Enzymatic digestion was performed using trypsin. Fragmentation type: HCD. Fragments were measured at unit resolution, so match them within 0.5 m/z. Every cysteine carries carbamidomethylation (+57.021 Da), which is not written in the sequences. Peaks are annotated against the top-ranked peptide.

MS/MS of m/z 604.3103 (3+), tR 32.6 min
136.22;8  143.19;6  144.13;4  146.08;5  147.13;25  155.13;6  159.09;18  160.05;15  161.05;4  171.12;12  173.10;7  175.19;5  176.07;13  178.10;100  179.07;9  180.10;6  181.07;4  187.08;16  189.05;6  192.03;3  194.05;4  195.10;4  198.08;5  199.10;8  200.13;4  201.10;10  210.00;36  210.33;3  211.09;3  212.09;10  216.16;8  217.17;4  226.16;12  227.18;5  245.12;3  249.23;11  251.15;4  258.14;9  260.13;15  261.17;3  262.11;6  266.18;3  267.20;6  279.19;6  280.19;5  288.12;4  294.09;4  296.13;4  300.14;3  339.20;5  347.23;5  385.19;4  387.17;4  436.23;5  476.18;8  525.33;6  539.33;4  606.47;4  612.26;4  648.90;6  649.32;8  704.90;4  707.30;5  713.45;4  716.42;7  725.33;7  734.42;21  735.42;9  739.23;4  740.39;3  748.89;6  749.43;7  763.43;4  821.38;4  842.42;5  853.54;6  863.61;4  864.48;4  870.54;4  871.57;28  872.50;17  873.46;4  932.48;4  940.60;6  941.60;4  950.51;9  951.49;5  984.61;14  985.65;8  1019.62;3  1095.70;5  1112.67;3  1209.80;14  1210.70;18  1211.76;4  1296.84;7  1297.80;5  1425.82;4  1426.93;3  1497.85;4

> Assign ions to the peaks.
mz,ion
147.13,y1
199.10,b2-NH3
216.16,b2
258.14,b5^2
260.13,y2
347.23,y3
539.33,b10^2
649.32,y11^2
713.45,y12^2
716.42,y6-H2O
734.42,y6
735.42,y6+i
853.54,y7-H2O
871.57,y7
872.50,y7+i
940.60,b9
941.60,b9+i
984.61,y8
985.65,y8+i
1112.67,y9
1209.80,y10
1296.84,y11
1297.80,y11+i
1425.82,y12
1426.93,y12+i

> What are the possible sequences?
KSVAESPQLHEEESLK
ID confidence: high
Runners-up: none